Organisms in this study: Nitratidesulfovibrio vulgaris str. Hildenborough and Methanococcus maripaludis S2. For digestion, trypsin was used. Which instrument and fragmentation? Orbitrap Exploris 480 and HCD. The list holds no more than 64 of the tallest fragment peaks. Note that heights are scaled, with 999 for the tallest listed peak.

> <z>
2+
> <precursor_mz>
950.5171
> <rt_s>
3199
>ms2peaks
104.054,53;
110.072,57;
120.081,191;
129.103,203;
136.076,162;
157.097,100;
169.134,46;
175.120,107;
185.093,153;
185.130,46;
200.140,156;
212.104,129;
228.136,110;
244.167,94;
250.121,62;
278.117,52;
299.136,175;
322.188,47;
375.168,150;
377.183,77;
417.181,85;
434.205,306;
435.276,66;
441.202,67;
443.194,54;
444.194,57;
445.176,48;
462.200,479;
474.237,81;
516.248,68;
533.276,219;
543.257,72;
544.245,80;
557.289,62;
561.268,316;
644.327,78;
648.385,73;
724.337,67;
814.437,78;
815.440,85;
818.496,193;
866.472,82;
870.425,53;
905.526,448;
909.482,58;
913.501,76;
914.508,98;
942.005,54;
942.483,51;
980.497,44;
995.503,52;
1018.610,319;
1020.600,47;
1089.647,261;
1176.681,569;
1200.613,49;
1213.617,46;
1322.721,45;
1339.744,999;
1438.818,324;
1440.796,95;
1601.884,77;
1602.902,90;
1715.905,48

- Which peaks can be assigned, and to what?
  {"175.120": "y1", "322.188": "y2", "435.276": "y3", "648.385": "y5", "818.496": "y7", "905.526": "y8", "1018.610": "y9", "1089.647": "y10", "1176.681": "y11", "1339.744": "y12", "1438.818": "y13", "1601.884": "y14", "1715.905": "y15", "185.093": "b2", "299.136": "b3", "462.200": "b4", "561.268": "b5", "724.337": "b6", "995.503": "b9", "1322.721": "y12-NH3", "444.194": "b4-H2O", "445.176": "b4-NH3", "543.257": "b5-H2O", "544.245": "b5-NH3", "157.097": "a2", "434.205": "a4", "533.276": "a5", "942.005": "precursor-NH3^2+", "185.130": "internal AL", "200.140": "internal LN-CO", "212.104": "internal PN", "228.136": "internal LN", "250.121": "internal NY-CO", "278.117": "internal NY", "375.168": "internal PNY", "377.183": "internal NYV", "474.237": "internal PNYV", "120.081": "F immonium", "136.076": "Y immonium"}

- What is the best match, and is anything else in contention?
  SPNYVYSALSGLNVLFR
Estimated probability: 90%